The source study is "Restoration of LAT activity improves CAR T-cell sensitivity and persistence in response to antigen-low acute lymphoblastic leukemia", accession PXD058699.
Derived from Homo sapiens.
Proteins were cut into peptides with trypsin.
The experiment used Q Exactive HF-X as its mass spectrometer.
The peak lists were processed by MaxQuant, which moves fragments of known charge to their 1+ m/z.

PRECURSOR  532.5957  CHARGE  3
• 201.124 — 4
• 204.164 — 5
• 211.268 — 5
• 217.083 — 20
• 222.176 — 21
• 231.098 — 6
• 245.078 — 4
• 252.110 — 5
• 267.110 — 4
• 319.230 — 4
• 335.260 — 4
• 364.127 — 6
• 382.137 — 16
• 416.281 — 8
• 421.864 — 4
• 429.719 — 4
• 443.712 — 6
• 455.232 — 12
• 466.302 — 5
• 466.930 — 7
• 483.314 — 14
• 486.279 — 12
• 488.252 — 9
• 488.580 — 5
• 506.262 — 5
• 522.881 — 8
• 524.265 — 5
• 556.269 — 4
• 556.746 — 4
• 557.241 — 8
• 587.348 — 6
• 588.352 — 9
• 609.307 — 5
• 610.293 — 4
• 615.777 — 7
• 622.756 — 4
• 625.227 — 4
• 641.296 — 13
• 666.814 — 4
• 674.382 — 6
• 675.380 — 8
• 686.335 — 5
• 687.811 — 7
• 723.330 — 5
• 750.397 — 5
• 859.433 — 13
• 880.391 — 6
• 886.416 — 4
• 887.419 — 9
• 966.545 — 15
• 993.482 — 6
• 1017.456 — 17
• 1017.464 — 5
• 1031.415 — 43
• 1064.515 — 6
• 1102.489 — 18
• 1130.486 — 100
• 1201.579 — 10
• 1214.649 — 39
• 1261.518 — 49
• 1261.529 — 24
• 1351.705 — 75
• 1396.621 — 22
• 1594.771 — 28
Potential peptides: {"DEHNEER[+6.0201]DVMLAK[+4.0251]": "secure, 99%"}
Mass error: -0.1 ppm
Matched intensity: 56%
Bonds covered: 8 of 12
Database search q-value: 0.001
Organism: Homo sapiens
Peak assignments: 222.176 (y2) | 335.260 (y3) | 466.302 (y4) | 486.279 (y8 2+) | 1214.649 (y10) | 1351.705 (y11) | 245.078 (b2) | 382.137 (b3) | 625.227 (b5) | 1031.415 (b8) | 1130.486 (b9) | 1261.518 (b10) | 687.811 (b11 2+) | 723.330 (b12 2+) | 204.164 (y2-H2O) | 364.127 (b3-H2O) | 556.746 (b9-H2O 2+) | 622.756 (b10-NH3 2+) | 217.083 (a2) | 1102.489 (a9) | 252.110 (int. HN) | 267.110 (int. EH)